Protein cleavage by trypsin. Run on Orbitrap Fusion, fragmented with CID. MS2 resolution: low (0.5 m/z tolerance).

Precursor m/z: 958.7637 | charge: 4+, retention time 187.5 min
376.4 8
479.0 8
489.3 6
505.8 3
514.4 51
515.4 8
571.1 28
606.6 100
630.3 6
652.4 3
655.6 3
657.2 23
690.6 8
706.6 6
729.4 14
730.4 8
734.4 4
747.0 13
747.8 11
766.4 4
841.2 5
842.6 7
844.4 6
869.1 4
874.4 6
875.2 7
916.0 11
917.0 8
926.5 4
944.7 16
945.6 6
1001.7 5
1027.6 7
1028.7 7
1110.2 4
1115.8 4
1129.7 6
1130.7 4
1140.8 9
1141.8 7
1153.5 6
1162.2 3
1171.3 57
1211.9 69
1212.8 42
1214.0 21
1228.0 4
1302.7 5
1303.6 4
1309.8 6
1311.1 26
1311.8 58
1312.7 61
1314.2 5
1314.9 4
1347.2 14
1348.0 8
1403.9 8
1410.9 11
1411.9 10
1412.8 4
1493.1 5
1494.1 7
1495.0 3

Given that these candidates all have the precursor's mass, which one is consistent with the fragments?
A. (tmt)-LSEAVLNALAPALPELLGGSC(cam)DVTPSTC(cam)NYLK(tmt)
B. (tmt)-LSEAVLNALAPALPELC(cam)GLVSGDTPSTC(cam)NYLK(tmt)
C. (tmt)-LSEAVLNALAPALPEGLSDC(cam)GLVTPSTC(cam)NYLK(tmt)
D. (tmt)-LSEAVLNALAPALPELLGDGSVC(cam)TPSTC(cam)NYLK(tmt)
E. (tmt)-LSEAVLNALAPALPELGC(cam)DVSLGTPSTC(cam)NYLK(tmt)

A

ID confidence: 99%
Assigned peaks: {"y1": 376.4, "y6++ or b8++": 514.4, "b9++": 571.1, "y8++ or b10++": 606.6, "y3": 652.4, "y9++": 657.2, "y10++": 706.6, "b5": 729.4, "b5 M+1": 730.4, "b13++": 747.0, "b6": 842.6, "y14++": 916.0, "y5": 926.5, "y15++": 944.7, "b9": 1140.8, "b9 M+1": 1141.8, "y8 or b10": 1211.9, "y22++ or b24++": 1311.1, "y9": 1312.7, "b13": 1493.1}